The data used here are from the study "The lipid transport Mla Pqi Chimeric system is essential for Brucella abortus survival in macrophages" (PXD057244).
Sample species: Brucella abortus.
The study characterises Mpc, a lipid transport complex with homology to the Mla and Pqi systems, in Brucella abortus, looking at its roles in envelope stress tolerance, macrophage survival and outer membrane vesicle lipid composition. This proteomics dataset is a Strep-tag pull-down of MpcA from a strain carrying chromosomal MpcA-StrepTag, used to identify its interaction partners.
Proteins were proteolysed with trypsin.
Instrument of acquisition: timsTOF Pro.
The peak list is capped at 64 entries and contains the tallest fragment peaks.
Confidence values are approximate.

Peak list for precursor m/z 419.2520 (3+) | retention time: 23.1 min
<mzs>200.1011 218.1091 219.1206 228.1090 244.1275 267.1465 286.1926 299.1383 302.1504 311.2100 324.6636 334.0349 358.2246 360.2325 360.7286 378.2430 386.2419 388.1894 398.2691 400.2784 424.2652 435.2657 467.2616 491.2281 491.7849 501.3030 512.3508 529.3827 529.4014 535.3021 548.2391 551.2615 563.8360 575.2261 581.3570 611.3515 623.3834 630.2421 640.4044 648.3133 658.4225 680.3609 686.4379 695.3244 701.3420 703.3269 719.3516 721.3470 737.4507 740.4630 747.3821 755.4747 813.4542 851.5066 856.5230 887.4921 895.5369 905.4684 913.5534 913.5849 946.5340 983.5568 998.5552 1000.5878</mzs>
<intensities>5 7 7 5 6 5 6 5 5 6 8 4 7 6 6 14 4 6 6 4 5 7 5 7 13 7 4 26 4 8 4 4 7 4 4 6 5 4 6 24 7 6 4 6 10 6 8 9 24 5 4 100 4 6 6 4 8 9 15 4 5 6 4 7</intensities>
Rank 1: IAASGTPELLKR (very strong, 99%)
Chemical formula: C55H98N16O17
Calculated mass: 1254.7296 Da
Error: +3.6 ppm
Matched intensity: 41%
Bonds covered: 6 of 11
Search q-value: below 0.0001
Taxon: Brucella abortus
Observed mass: 1254.734 Da
Order taken from the database: I1-A3, L9-R12
Fragment annotation:
| m/z | ion |
|---|---|
| 529.3827 | y4 |
| 658.4225 | y5 +E |
| 755.4747 | y6 +P |
| 378.2430 | y6^2+ |
| 856.5230 | y7 +T |
| 913.5534 | y8 +G |
| 1000.5878 | y9 +S |
| 286.1926 | y2-NH3 |
| 512.3508 | y4-NH3 |
| 640.4044 | y5-H2O |
| 895.5369 | y8-H2O |
| 983.5568 | y9-NH3 |
| 491.7849 | y9-H2O^2+ |